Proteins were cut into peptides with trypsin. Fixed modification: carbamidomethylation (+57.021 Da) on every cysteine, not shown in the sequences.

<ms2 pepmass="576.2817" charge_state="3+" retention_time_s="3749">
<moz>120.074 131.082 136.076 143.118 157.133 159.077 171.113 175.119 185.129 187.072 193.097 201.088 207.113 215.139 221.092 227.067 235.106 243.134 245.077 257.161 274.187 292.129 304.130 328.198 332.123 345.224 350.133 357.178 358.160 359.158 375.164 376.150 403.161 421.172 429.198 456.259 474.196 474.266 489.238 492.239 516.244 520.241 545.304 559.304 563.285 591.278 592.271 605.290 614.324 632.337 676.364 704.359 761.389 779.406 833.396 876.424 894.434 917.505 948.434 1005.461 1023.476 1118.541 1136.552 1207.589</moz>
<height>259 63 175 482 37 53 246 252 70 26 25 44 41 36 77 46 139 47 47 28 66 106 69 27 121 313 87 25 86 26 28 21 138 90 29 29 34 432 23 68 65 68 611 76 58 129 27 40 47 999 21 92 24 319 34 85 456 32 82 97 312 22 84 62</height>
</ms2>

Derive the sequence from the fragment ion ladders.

The precursor has m/z 576.2817 and charge 3+, which gives a neutral mass of 1725.823 Da.

The y ladder begins at 19.018 (water plus a proton) and is read from the C-terminus:
y1 175.119: +156.101 = R
y2 274.187: +99.068 = V
y3 345.224: +71.037 = A
y4 474.266: +129.042 = E
y5 545.304: +71.038 = A
y6 632.337: +87.033 = S
y7 779.406: +147.069 = F
y8 894.434: +115.028 = D
y9 1023.476: +129.042 = E
y10 1136.552: +113.076 = L/I
y11 1207.589: +71.037 = A
From the last y ion to the intact peptide (MH+): 519.24 = an unassigned stretch

b series | from N-terminus | start H+ (1.007):
b2 171.113: +170.106 = maybe A + V, or G + L/I; order not shown
b? 357.178: +186.065 = maybe W, or A + D, or E + G; order not shown
b? 520.241: +163.063 = Y
b? 591.278: +71.037 = A
b? 704.359: +113.081 = L/I
b? 833.396: +129.037 = E
b? 948.434: +115.038 = D

Putting the steps together: [gap 170.106][gap 186.065]YALEDFSAEAVR. This is not a full sequence. Mass does not tell L from I, so L stands for either.

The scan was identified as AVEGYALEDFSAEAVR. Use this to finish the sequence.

The gap of 170.106 is AV, calculated 170.106.
The gap of 186.065 is EG, calculated 186.064.
Calculated mass 1725.821 Da; observed 1725.823 Da.

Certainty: almost certain
Annotated peaks:
- SA-28 internal, 131.082
- imm. Y, 136.076
- a2, 143.118
- AL-28 internal, 157.133
- SA internal, 159.077
- b2, 171.113
- y1, 175.119
- AL internal, 185.129
- EG internal, 187.072
- GY-28 internal, 193.097
- AE internal, 201.088
- YA-28 internal, 207.113
- LE-28 internal, 215.139
- GY internal, 221.092
- ED-18 internal, 227.067
- YA internal, 235.106
- LE internal, 243.134
- ED internal, 245.077
- y2-17, 257.161
- y2, 274.187
- GYA internal, 292.129
- y3-17, 328.198
- EGY-18 internal, 332.123
- y3, 345.224
- EGY internal, 350.133
- b4, 357.178
- LED internal, 358.160
- SAEA internal, 359.158
- EGYA internal, 421.172
- ALED internal, 429.198
- y4-18, 456.259
- y4, 474.266
- b5, 520.241
- y5, 545.304
- a6, 563.285
- b6, 591.278
- y6-18, 614.324
- y6, 632.337
- a7, 676.364
- b7, 704.359
- y7-18, 761.389
- y7, 779.406
- b8, 833.396
- y8-18, 876.424
- y8, 894.434
- b9, 948.434
- y9-18, 1005.461
- y9, 1023.476
- y10-18, 1118.541
- y10, 1136.552
- y11, 1207.589